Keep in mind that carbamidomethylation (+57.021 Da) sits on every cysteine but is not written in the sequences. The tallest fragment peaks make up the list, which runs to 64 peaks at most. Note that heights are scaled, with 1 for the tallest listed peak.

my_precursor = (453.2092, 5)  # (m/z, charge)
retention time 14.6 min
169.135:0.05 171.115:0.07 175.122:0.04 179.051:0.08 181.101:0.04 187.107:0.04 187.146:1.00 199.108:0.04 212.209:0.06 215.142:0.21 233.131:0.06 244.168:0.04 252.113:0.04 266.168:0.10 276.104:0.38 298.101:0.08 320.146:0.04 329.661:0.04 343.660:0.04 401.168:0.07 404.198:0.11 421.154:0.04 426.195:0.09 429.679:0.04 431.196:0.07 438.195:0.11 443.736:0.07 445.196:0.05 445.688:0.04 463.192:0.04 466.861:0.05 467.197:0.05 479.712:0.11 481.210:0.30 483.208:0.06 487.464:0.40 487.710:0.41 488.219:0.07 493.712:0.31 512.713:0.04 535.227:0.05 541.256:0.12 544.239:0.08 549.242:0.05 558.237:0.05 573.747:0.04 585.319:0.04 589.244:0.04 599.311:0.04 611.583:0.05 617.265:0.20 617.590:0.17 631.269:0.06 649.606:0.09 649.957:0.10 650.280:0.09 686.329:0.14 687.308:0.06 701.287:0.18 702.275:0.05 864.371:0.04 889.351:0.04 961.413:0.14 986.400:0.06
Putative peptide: TLTPGGHAEHDGQPYCHKPC
Match probability: 99%
Formula: C95H140N30O31S2
Theoretical neutral mass: 2260.9742 Da
Precursor error: +15.6 ppm
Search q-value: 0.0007
Measured neutral mass: 2261.010 Da
Specificity: one end was not made by the enzyme
Residues the ladder does not order: T1-L2, G5-E9, G12-Q13
Assignments: [(171.12, "internal TP-CO"), (179.05, "y1"), (187.15, "a2"), (199.11, "internal TP"), (215.14, "b2"), (252.11, "internal GGH"), (276.10, "y2"), (298.10, "internal CH"), (404.20, "y3"), (421.15, "internal PYC"), (426.20, "internal CHK"), (466.86, "y11^3"), (467.20, "y11^3 M+1"), (481.21, "y7^2"), (541.26, "y4"), (573.75, "y9^2"), (617.27, "y16^3"), (631.27, "y10^2"), (649.61, "y17^3"), (701.29, "y5"), (864.37, "y6"), (961.41, "y7")]

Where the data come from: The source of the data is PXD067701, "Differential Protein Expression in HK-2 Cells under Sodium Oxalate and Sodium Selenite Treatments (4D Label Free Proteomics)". This one is from Homo sapiens. Conditions of this sample: strain: HK-2; material: cells. Digestion of the proteins employed trypsin. Tandem mass spectra were obtained on Q Exactive by means of HCD fragmentation.